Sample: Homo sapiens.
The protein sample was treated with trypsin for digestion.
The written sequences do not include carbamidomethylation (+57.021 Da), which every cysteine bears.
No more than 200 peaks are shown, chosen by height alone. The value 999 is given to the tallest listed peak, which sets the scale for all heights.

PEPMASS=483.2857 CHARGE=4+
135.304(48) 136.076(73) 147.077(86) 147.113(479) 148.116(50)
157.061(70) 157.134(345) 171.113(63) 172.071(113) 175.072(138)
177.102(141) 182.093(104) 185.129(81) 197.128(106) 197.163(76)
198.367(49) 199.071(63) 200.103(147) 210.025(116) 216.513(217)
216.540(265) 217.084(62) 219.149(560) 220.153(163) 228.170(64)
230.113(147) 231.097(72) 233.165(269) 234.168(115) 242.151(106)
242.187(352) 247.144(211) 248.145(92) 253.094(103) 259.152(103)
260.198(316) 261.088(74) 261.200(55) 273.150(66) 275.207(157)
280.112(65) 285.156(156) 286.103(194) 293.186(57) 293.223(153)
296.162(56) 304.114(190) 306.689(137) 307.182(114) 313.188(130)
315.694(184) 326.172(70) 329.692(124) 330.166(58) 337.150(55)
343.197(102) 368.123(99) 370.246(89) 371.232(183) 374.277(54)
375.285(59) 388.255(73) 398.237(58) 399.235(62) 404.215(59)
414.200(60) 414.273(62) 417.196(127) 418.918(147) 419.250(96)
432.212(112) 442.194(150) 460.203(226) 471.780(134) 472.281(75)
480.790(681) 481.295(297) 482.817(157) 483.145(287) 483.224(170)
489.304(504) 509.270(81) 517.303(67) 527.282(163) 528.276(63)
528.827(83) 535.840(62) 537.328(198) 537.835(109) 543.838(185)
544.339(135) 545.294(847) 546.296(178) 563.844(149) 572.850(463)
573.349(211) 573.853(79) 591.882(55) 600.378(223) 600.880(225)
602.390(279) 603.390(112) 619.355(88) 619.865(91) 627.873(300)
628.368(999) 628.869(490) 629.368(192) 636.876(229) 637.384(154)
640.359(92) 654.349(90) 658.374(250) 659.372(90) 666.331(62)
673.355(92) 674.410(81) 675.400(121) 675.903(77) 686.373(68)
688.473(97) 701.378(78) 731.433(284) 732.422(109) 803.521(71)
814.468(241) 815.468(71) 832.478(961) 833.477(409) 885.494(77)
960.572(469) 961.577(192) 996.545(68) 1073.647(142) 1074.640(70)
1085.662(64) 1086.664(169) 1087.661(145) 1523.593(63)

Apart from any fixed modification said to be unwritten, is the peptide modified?
No, there is none to report.

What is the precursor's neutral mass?
The neutral mass is 1929.114 Da, from (m/z − 1.00728) × 4.

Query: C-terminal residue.
Residue: lysine (K).

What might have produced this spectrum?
{"LKSSELQAIKTELTQIK": "99%"}

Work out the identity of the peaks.
147.077 (SS-CO internal), 147.113 (y1), 148.116 (y1 M+1), 157.061 (SS-H2O internal), 157.134 (AI-CO internal), 175.072 (SS internal), 185.129 (AI internal), 200.103 (QA internal), 230.113 (TQ internal), 231.097 (TE internal), 242.151 (LQ internal), 242.187 (b2), 260.198 (y2), 261.200 (y2 M+1), 273.150 (b5++), 286.103 (SSE-H2O internal), 293.186 (y5-NH3++), 304.114 (SSE internal), 313.188 (LQA internal), 329.692 (b6++), 330.166 (SEL internal), 343.197 (LTQ internal), 370.246 (y3-H2O), 371.232 (y3-NH3), 388.255 (y3), 398.237 (b4-H2O), 414.273 (AIKT internal), 417.196 (SSEL internal), 471.780 (y8-H2O++), 472.281 (y8-H2O++ M+1), 480.790 (y8++), 481.295 (y8++ M+1), 489.304 (y4), 527.282 (b5-H2O), 537.328 (y9++), 545.294 (b5), 546.296 (b5 M+1), 563.844 (y10-H2O++), 572.850 (y10++), 573.349 (y10++ M+1), 573.853 (y10++ M+2), 602.390 (y5), 603.390 (y5 M+1), 627.873 (y11-H2O++), 628.368 (y11-NH3++), 628.869 (y11-NH3++ M+1), 629.368 (y11-NH3++ M+2), 636.876 (y11++), 637.384 (y11++ M+1), 658.374 (b6), 659.372 (b6 M+1), 731.433 (y6), 814.468 (y7-H2O), 815.468 (y7-H2O M+1), 832.478 (y7), 833.477 (y7 M+1), 960.572 (y8), 961.577 (y8 M+1), 1073.647 (y9)

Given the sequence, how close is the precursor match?
-0.5 ppm, based on a calculated m/z of 483.2859.